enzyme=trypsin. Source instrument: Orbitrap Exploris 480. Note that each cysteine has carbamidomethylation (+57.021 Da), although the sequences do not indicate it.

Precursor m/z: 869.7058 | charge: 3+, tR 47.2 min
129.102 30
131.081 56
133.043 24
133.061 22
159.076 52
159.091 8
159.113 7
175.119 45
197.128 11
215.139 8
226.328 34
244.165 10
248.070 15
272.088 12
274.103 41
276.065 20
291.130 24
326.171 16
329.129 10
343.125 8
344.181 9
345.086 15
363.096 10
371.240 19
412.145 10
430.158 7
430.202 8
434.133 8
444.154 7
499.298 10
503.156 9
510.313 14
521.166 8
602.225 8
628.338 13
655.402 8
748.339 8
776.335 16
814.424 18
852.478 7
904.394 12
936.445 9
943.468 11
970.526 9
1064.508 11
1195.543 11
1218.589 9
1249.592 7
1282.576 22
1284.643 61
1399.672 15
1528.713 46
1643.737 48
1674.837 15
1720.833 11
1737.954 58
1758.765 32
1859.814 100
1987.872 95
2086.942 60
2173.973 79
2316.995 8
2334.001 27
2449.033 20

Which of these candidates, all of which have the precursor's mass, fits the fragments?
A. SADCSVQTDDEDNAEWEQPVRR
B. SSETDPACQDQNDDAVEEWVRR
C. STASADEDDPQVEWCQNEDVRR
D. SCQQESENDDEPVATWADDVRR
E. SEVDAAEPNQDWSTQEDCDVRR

The answer is A.

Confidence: 0.99
Fragment matches:
131.081	a2
133.043	imm. C(cam)
159.076	b2
159.091	imm. W
175.119	y1
197.128	internal-PV
248.070	internal-CS
274.103	b3
276.065	internal-DC
345.086	internal-DCS-H2O
363.096	internal-DCS
430.158	internal-EDNA
434.133	b4
503.156	b5-H2O
510.313	y4-NH3
521.166	b5
602.225	b6-H2O
655.402	y5
970.526	y7
1284.643	y10
1399.672	y11
1528.713	y12
1643.737	y13
1758.765	y14
1859.814	y15
1987.872	y16
2086.942	y17
2173.973	y18
2316.995	y19-NH3
2334.001	y19
2449.033	y20